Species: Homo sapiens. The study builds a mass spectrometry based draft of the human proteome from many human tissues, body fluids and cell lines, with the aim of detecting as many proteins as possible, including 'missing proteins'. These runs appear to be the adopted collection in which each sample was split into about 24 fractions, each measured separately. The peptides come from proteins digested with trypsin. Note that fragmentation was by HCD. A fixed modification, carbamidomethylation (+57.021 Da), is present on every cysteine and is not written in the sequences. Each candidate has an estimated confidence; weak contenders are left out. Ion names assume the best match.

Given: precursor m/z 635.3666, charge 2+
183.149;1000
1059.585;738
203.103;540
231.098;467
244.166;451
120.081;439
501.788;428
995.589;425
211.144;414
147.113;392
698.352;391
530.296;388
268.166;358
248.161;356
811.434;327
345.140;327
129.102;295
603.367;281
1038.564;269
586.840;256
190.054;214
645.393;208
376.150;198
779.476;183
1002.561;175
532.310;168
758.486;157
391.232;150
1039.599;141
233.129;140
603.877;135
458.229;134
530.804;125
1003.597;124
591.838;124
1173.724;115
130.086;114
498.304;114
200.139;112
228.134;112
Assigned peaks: 147.113 is y1 | 248.161 is y2 | 532.310 is y5 | 645.393 is y6 | 1002.561 is y9 | 501.788 is y9^2 | 1059.585 is y10 | 530.296 is y10^2 | 586.840 is y11^2 | 211.144 is b2 | 268.166 is b3 | 129.102 is y1-18 | 130.086 is y1-17 | 995.589 is y10-64 | 183.149 is a2 | 603.367 is p-64^2 | 200.139 is int LN-28 | 228.134 is int LN
Ranked matches:
1. PLGPM(ox)LLNGLTK	99%
Modifications: oxidation on M5; Chemical formula: C57H100N14O16S; Matched intensity: 54%; Backbone bonds with an ion: 7 of 11; Precursor neutral mass: 1268.719 Da; Order not fixed by the main ion series: P4-L6, N8-L10